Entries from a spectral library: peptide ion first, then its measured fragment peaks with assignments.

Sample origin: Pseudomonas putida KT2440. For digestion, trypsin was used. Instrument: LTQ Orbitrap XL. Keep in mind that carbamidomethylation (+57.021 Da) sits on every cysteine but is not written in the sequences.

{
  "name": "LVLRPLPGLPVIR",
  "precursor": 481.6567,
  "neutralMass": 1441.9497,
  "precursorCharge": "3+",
  "peaks": [
  {"mz": 120.0808, "intensity": 28},
  {"mz": 129.1018, "intensity": 5},
  {"mz": 136.0755, "intensity": 3},
  {"mz": 147.1124, "intensity": 3},
  {"mz": 155.0817, "intensity": 3, "ion": "int PG"},
  {"mz": 175.1186, "intensity": 24, "ion": "y1"},
  {"mz": 185.1644, "intensity": 45, "ion": "a2"},
  {"mz": 212.1386, "intensity": 7},
  {"mz": 213.1586, "intensity": 12, "ion": "b2"},
  {"mz": 226.1183, "intensity": 15},
  {"mz": 233.1634, "intensity": 3, "ion": "b4-NH3 2+"},
  {"mz": 242.6651, "intensity": 46, "ion": "y4 2+"},
  {"mz": 284.1608, "intensity": 3},
  {"mz": 288.2028, "intensity": 10, "ion": "y2"},
  {"mz": 387.2704, "intensity": 10, "ion": "y3"},
  {"mz": 426.1972, "intensity": 3},
  {"mz": 484.3233, "intensity": 100, "ion": "y4"},
  {"mz": 566.2946, "intensity": 7},
  {"mz": 589.3176, "intensity": 5},
  {"mz": 615.9026, "intensity": 43, "ion": "y11 2+"},
  {"mz": 654.4247, "intensity": 3, "ion": "y6"},
  {"mz": 665.4362, "intensity": 10, "ion": "y12 2+"},
  {"mz": 679.3770, "intensity": 19},
  {"mz": 692.4790, "intensity": 15, "ion": "b6"},
  {"mz": 700.3522, "intensity": 3},
  {"mz": 751.4847, "intensity": 3, "ion": "y7"},
  {"mz": 846.5546, "intensity": 54, "ion": "b8"},
  {"mz": 931.6421, "intensity": 8, "ion": "a9"},
  {"mz": 959.6459, "intensity": 3, "ion": "b9"}
]
}
Reliability: confident